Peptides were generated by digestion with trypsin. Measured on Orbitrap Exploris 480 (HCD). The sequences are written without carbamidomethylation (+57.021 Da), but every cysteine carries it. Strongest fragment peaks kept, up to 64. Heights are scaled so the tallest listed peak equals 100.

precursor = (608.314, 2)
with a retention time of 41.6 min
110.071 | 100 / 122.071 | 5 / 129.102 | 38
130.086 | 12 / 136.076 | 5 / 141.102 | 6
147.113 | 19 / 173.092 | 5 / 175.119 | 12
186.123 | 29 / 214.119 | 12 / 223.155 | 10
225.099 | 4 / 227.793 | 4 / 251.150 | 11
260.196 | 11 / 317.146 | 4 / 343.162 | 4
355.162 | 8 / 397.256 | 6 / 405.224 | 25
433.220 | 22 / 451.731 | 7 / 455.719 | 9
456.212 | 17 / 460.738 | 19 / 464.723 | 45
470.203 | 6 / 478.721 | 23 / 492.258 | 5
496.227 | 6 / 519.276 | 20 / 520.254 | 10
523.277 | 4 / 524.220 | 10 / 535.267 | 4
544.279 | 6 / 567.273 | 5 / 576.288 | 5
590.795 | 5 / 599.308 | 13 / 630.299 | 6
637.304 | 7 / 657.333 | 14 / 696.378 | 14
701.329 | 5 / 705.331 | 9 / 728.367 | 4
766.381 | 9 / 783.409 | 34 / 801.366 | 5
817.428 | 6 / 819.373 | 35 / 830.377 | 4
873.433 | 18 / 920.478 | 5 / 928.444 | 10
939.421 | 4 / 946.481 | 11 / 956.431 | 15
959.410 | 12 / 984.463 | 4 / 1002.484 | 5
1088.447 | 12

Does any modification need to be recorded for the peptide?
Yep: cyclisation to pyroglutamate on the N-terminus.

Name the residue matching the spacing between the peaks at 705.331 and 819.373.
The gap is 114.042, which matches asparagine (N), residue mass 114.043.

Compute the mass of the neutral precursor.
Applying (m/z − 1.00728) × 2 yields 1214.613 Da.

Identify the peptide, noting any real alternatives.
(pyro)-QALHSGQNHLK
Assignment confidence: 99%
Lower-ranked matches: n/a

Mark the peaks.
imm(H) at 110.071, y1-H2O at 129.102, y1-NH3 at 130.086, y1 at 147.113, internal-LH-CO at 223.155, internal-HS at 225.099, internal-LH at 251.150, y2 at 260.196, y3 at 397.256, a4 at 405.224, b4 at 433.220, y8-H2O^2 at 451.731, y8^2 at 460.738, b9-NH3^2 at 470.203, b9^2 at 478.721, a5 at 492.258, b5 at 520.254, b10^2 at 535.267, precursor-H2O^2 at 599.308, y6 at 696.378, b7 at 705.331, y7-NH3 at 766.381, y7 at 783.409, b8-H2O at 801.366, b8 at 819.373, y8 at 920.478, a9 at 928.444, b9 at 956.431

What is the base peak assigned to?
The peak at m/z 110.071 belongs to imm(H), i.e. the immonium ion of histidine.

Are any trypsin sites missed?
No site was missed.

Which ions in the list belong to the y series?
y1, y2, y3, y6, y7 and y8.